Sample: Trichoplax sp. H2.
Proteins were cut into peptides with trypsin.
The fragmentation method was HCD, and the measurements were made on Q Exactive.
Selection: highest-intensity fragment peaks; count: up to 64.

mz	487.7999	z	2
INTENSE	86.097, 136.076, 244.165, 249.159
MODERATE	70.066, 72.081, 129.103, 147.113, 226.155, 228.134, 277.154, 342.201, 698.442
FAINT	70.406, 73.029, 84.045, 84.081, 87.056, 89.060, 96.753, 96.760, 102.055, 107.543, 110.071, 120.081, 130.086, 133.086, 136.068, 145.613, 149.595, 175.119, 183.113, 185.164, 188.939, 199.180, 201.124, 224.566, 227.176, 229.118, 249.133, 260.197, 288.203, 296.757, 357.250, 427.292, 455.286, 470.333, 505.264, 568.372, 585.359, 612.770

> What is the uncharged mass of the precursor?
Computed: 973.585 Da. Method: (m/z − 1.00728) × 2.

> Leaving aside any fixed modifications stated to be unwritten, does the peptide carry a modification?
No, there is none to report.

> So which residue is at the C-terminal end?
Lysine, i.e. K.

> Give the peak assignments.
136.076: Y immonium
249.159: a(2)
86.097: L/I immonium
244.165: y(2)
342.201: int. LLD
698.442: y(6)
277.154: b(2)
129.103: y(1)-18
70.066: P immonium
147.113: y(1)
226.155: y(2)-18
84.081: K-17 immonium
455.286: int. LLDI
470.333: y(4)
585.359: y(5)
201.124: int. LD-28
199.180: int. LL-28
227.176: int. LL
130.086: y(1)-17
229.118: int. LD
357.250: y(3)
505.264: b(4)

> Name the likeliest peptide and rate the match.
- YLLDIIPK - 99%

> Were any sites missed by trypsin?
None present.

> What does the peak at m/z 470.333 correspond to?
m/z 470.333: y(4), the last 4 residues (IIPK), charge 1+.

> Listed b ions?
b2 and b4.